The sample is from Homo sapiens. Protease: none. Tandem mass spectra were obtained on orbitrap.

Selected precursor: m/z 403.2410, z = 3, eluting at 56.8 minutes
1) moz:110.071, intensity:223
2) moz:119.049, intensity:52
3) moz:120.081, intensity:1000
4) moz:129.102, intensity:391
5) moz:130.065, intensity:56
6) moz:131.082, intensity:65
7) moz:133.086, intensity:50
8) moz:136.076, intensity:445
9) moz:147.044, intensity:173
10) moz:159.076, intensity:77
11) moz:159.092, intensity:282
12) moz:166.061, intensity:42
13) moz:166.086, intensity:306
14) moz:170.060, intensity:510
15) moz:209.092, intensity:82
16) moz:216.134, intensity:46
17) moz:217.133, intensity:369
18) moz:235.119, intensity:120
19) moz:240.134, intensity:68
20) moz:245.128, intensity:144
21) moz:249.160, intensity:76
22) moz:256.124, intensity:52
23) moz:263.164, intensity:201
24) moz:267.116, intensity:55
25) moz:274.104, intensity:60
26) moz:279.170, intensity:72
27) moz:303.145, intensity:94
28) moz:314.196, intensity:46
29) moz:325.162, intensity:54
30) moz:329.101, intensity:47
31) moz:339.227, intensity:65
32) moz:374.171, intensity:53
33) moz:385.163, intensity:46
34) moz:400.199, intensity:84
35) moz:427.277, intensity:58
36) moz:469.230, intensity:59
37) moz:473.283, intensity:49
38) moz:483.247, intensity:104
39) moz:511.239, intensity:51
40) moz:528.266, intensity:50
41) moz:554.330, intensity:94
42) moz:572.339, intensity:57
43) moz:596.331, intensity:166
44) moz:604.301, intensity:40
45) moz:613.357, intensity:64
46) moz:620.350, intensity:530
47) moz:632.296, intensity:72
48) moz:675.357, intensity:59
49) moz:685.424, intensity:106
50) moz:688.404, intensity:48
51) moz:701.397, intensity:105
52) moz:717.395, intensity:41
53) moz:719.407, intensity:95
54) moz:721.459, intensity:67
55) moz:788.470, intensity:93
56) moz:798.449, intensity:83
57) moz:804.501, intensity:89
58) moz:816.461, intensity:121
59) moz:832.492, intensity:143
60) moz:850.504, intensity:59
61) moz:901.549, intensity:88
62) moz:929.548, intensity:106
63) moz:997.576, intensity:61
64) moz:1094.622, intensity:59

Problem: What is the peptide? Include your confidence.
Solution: IPFEKSKVLF
Assignment confidence: 0.99

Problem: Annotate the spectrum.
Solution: 120.08: imm(F); 166.09: y1; 279.17: y2; 374.17: internal PFE; 717.40: internal PFEKSK; 721.46: y6; 832.49: y7-H2O; 850.50: y7; 901.55: a8; 929.55: b8; 997.58: y8; 1094.62: y9

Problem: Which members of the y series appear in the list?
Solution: y1, y2, y6, y7, y8 and y9.

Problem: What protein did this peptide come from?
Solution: Bridge-like lipid transfer protein family member 1 (BLTP1, Q2LD37), residues 1847 to 1856.

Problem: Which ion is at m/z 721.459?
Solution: m/z 721.459 = y6; the last 6 residues (KSKVLF), charge 1+.